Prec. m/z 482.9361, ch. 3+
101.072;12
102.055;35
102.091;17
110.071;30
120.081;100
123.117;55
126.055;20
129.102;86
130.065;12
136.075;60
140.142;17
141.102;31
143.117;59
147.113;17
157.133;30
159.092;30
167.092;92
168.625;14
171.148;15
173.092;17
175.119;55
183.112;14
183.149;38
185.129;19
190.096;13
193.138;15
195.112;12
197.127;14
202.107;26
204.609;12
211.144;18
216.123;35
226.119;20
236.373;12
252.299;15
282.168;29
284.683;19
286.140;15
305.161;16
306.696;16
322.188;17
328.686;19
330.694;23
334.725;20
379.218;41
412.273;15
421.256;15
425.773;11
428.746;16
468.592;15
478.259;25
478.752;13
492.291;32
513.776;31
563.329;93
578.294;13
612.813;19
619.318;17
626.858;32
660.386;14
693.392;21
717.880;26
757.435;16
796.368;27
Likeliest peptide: H[+57.0215]GRYLTVAAVFR
Estimated probability: 0.65
Runners-up: [+57.0215]-HGRYLTVAAVFR, probability 0.05
Identified fragments (top candidate): Imm-H 110.071, Imm-F 120.081, Imm-Y 136.075, a1 167.092, y1 175.119, b3 2+ 204.609, y5 2+ 282.168, b4 2+ 286.140, y2-NH3 305.161, y2 322.188, y3 421.256, b8 2+ 478.259, y4 492.291, b9 2+ 513.776, y5 563.329, y11 2+ 626.858

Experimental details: Origin (species): Mus musculus. Sample details: strain: C57BL/6; material: forebrain; time: postnatal day 0; genotype: wild type; treatment: Ythdf2 antibody pull-down; extract: co-immunoprecipitation, in-gel digest. Protease used: trypsin. Acquisition: HCD on Q Exactive Plus.